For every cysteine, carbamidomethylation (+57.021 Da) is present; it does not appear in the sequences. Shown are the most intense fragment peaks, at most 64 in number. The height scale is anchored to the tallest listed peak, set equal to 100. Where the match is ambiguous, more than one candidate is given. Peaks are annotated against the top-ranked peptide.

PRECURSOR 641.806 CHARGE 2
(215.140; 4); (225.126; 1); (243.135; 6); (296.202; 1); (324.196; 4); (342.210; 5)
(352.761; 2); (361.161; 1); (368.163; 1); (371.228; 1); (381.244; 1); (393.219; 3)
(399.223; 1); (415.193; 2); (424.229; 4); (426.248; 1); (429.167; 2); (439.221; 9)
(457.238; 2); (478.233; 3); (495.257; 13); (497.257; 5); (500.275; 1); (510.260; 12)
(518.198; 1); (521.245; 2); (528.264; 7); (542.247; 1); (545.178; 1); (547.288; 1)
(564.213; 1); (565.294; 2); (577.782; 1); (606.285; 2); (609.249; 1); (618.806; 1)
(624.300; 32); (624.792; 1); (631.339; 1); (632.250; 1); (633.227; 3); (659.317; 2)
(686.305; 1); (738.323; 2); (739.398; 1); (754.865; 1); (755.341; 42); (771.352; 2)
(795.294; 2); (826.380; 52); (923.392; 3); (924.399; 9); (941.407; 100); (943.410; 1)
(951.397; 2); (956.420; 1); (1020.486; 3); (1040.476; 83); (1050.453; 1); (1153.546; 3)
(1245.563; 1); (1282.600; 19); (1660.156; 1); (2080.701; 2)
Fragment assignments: [(495.257, "y4"), (624.300, "y5 +E"), (755.341, "y6 +M"), (826.380, "y7 +A"), (941.407, "y8 +D"), (1040.476, "y9 +V"), (1153.546, "y10 +L"), (243.135, "b2 +EL"), (528.264, "b5 +VDA"), (659.317, "b6 +M"), (478.233, "y4-NH3"), (606.285, "y5-H2O"), (738.323, "y6-NH3"), (923.392, "y8-H2O"), (225.126, "b2-H2O"), (324.196, "b3-H2O"), (439.221, "b4-H2O"), (510.260, "b5-H2O"), (215.140, "a2"), (500.275, "a5"), (1282.600, "p"), (399.223, "LVDA internal")]
Best match: ELVDAMEANYK
Estimated confidence: 0.99
Competing matches: n/a
Modifications: none; Elemental formula: C55H87N13O20S; Theoretical neutral mass: 1281.5911 Da; Intensity explained: 83%; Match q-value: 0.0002; Residues the ladder does not order: A8-K11

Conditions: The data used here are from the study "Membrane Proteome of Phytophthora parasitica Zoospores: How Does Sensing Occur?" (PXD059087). Biological source: Phytophthora nicotianae. Digestion enzyme: trypsin. Recorded on timsTOF Pro.